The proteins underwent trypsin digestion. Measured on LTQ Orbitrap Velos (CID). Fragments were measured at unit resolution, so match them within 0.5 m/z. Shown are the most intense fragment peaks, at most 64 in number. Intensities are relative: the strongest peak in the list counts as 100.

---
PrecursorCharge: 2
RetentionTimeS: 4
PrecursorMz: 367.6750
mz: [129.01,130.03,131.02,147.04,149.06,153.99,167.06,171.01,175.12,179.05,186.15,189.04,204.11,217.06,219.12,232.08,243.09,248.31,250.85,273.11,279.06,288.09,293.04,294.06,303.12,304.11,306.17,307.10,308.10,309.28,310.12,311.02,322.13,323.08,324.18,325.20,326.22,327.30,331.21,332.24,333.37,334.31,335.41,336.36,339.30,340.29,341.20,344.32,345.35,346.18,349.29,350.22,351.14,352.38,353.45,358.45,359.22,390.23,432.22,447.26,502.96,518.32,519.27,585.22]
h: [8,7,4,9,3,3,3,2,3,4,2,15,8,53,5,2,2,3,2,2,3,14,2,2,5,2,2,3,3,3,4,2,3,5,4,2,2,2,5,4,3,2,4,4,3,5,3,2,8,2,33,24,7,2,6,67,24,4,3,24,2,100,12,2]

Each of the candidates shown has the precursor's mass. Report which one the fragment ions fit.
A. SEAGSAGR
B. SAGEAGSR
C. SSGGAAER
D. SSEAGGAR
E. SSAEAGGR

Answer: A
Compare the matched b and y ions: 12 for A, 5 for B, 5 for C, 5 for D and 4 for E.

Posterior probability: 99%
Explained peaks:
y6 518.32
precursor-H2O++ 358.45
b2 217.06
y5 447.26
a2 189.04
b3 288.09
y6 iso1 519.27
y3 303.12
y4 390.23
y1 175.12
b5 432.22
y2 232.08